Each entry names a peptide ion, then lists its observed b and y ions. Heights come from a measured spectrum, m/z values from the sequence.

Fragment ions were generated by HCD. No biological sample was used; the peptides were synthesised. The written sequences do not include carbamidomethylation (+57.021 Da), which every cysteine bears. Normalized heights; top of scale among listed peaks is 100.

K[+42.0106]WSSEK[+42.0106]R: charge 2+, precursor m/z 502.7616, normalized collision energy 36
175.119[18] [y1] / 345.224[27] [y2] /
357.192[16] [b2] / 444.224[3] [b3] /
474.267[5] [y3] / 561.299[30] [y4] /
648.331[94] [y5] / 834.410[100] [y6]

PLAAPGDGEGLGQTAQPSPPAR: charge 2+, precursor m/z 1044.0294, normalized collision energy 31
175.119[8] [y1] / 211.144[41] [b2] /
246.156[2] [y2] / 282.181[100] [b3] /
343.209[5] [y3] / 353.218[46] [b4] /
440.262[33] [y4] / 450.271[4] [b5] /
507.293[2] [b6] / 527.294[6] [y5] /
622.320[7] [b7] / 624.346[86] [y6] /
733.373[2] [y15²⁺] / 752.405[20] [y7] /
808.384[6] [b9] / 823.442[13] [y8] /
865.405[2] [b10] / 867.924[67] [y18²⁺] /
903.442[8] [y19²⁺] / 924.490[15] [y9] /
978.489[4] [b11] / 1035.510[11] [b12] /
1052.548[7] [y10] / 1109.570[32] [y11] /
1222.654[7] [y12] / 1279.675[27] [y13] /
1408.718[4] [y14] / 1463.713[2] [b16] /
1465.739[31] [y15] / 1580.766[7] [y16] /
1637.788[7] [y17] / 1734.841[65] [y18] /
1805.878[5] [y19] / 1876.915[4] [y20]

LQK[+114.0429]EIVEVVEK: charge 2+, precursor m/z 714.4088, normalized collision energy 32
147.113[43] [y1] / 242.150[50] [b2] /
276.155[47] [y2] / 375.224[53] [y3] /
474.292[38] [y4] / 477.766[6] [b7²⁺] /
484.288[53] [b3] / 593.838[41] [y9²⁺] /
603.335[47] [y5] / 613.330[14] [b4] /
657.867[18] [y10²⁺] / 702.403[61] [y6] /
726.414[14] [b5] / 815.487[68] [y7] /
825.483[10] [b6] / 944.530[92] [y8] /
954.525[17] [b7] / 1053.594[15] [b8] /
1186.668[100] [y9]

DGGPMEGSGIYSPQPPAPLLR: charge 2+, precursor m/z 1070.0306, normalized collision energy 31
175.119[9] [y1] / 230.077[1] [b3] /
288.203[2] [y2] / 327.130[8] [b4] /
458.170[7] [b5] / 498.340[24] [y4] /
569.377[3] [y5] / 587.213[11] [b6] /
644.234[2] [b7] / 666.430[12] [y6] /
731.266[3] [b8] / 763.482[100] [y7] /
788.288[5] [b9] / 891.541[5] [y8] /
901.372[6] [b10] / 988.594[74] [y9] /
1064.435[2] [b11] / 1075.626[54] [y10] /
1151.467[4] [b12] / 1238.689[77] [y11] /
1351.773[12] [y12] / 1376.579[2] [b14] /
1408.795[30] [y13] / 1495.827[15] [y14] /
1552.848[43] [y15] / 1681.891[12] [y16] /
1812.931[2] [y17]

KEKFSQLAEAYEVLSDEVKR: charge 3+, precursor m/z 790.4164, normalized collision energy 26
175.119[25] [y1] / 473.272[12] [y8²⁺] /
537.793[12] [y9²⁺] / 566.803[38] [b10²⁺] /
619.325[25] [y10²⁺] / 646.352[25] [y5] /
648.335[25] [b11²⁺] / 654.843[12] [y11²⁺] /
712.856[62] [b12²⁺] / 733.384[100] [y6] /
748.399[25] [b6] / 762.391[62] [b13²⁺] /
818.933[25] [b14²⁺] / 846.468[88] [y7] /
918.971[25] [y16²⁺] / 945.536[50] [y8] /
992.505[25] [y17²⁺] / 1056.552[25] [y18²⁺] /
1074.579[38] [y9] / 1121.073[25] [y19²⁺] /
1132.600[12] [b10] / 1237.642[12] [y10]

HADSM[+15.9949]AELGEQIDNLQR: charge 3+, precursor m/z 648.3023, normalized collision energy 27
175.119[18] [y1] / 209.103[3] [b2] /
279.602[7] [b5²⁺] / 303.178[19] [y2] /
315.121[21] [b6²⁺] / 324.130[2] [b3] /
379.642[31] [b7²⁺] / 379.711[4] [y6²⁺] /
411.162[2] [b4] / 416.262[9] [y3] /
436.184[17] [b8²⁺] / 443.741[6] [y7²⁺] /
464.695[21] [b9²⁺] / 529.216[11] [b10²⁺] /
530.305[26] [y4] / 536.773[3] [y9²⁺] /
558.198[22] [b5] / 593.246[2] [b11²⁺] /
629.235[31] [b6] / 645.331[100] [y5] /
649.788[7] [b12²⁺] / 758.277[84] [b7] /
758.416[58] [y6] / 764.323[1] [b14²⁺] /
820.865[7] [b15²⁺] / 871.361[42] [b8] /
886.474[39] [y7] / 928.383[22] [b9] /
1015.517[10] [y8] / 1057.426[16] [b10] /
1072.538[35] [y9] / 1185.484[12] [b11]

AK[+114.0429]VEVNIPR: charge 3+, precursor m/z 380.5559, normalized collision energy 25
136.589[4] [y2²⁺] / 175.119[13] [y1] /
193.132[2] [y3²⁺] / 250.153[1] [y4²⁺] /
271.650[4] [b4²⁺] / 272.172[100] [y2] /
299.687[1] [y5²⁺] / 314.182[13] [b2] /
378.206[2] [b6²⁺] / 385.256[30] [y3] /
413.251[12] [b3] / 483.274[2] [b8²⁺] /
499.299[64] [y4] / 542.293[36] [b4] /
598.367[17] [y5] / 641.362[14] [b5] /
727.410[6] [y6] / 755.405[19] [b6] /
826.478[2] [y7]